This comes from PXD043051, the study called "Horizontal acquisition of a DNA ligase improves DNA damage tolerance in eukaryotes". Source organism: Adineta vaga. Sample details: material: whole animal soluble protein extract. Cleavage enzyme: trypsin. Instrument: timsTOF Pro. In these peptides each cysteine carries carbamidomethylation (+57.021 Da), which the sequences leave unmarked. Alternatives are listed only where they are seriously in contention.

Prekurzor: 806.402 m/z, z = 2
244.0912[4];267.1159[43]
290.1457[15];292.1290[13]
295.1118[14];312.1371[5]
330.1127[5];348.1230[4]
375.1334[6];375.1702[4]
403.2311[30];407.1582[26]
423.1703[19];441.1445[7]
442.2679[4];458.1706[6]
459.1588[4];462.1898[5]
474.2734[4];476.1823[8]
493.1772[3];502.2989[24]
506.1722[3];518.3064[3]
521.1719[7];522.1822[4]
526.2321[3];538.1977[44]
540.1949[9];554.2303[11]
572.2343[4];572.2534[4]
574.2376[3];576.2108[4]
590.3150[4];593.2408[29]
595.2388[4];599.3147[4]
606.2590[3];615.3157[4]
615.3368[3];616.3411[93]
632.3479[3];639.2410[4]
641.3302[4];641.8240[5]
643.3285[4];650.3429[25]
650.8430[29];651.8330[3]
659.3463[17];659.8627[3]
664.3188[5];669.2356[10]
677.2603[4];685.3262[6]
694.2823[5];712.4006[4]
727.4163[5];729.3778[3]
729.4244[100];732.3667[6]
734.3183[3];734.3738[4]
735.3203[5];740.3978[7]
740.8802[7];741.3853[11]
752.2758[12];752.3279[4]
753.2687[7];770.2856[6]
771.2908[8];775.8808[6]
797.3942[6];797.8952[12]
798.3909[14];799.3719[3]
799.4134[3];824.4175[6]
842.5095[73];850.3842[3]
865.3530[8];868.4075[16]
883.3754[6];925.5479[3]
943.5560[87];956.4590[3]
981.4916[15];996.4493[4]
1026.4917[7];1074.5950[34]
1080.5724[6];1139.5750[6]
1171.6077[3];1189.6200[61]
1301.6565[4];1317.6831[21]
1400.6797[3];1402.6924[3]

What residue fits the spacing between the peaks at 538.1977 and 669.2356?
It works out to 131.0379, which fits methionine (M) (residue mass 131.0405).

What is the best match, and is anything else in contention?
MYQDMTLLNVLDR
Est. probability: 0.99

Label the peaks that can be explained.
244.0912 int(QD), 267.1159 a2+, 290.1457 y2+, 292.1290 int(YQ), 295.1118 b2+, 330.1127 int(DMT-H2O), 348.1230 int(DMT), 375.1334 int(QDM), 403.2311 y3+, 407.1582 int(YQD), 423.1703 b3+, 442.2679 int(TLLN), 476.1823 int(QDMT), 502.2989 y4+, 521.1719 b4-NH3+, 538.1977 b4+, 599.3147 y5-NH3+, 616.3411 y5+, 650.3429 y11-H2O++, 650.8430 y11-H2O++ 13C, 659.3463 y11++, 669.2356 b5+, 712.4006 y6-NH3+, 729.4244 y6+, 732.3667 y12-NH3++, 740.8802 y12++, 741.3853 y12++ 13C, 752.2758 b6-H2O+, 770.2856 b6+, 797.3942 p-H2O++, 842.5095 y7+, 865.3530 b7-H2O+, 883.3754 b7+, 925.5479 y8-H2O+, 943.5560 y8+, 996.4493 b8+, 1074.5950 y9+, 1171.6077 y10-H2O+, 1189.6200 y10+, 1317.6831 y11+